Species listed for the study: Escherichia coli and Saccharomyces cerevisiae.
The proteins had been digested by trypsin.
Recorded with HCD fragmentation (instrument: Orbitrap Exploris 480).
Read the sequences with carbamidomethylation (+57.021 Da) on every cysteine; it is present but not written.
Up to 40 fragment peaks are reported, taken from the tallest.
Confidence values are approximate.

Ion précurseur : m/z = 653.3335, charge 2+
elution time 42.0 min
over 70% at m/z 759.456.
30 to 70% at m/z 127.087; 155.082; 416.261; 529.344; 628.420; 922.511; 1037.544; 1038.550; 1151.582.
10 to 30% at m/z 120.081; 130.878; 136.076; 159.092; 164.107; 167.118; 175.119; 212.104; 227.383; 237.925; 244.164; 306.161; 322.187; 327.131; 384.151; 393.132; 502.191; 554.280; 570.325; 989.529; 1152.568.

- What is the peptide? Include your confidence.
  GPNDYMVIGLAR
Posterior probability: 0.99

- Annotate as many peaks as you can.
  * 175.119 = y1
* 416.261 = y4
* 529.344 = y5
* 628.420 = y6
* 759.456 = y7
* 922.511 = y8
* 1037.544 = y9
* 1151.582 = y10
* 155.082 = b2
* 384.151 = b4
* 127.087 = a2
* 212.104 = internal PN
* 327.131 = internal PND
* 136.076 = Y immonium
* 1038.550 = y9+i

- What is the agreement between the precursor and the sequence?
  The expected m/z is 653.3346, making the error -1.7 ppm.

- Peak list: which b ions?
  b2 and b4.

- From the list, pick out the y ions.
  y1, y4, y5, y6, y7, y8, y9 and y10.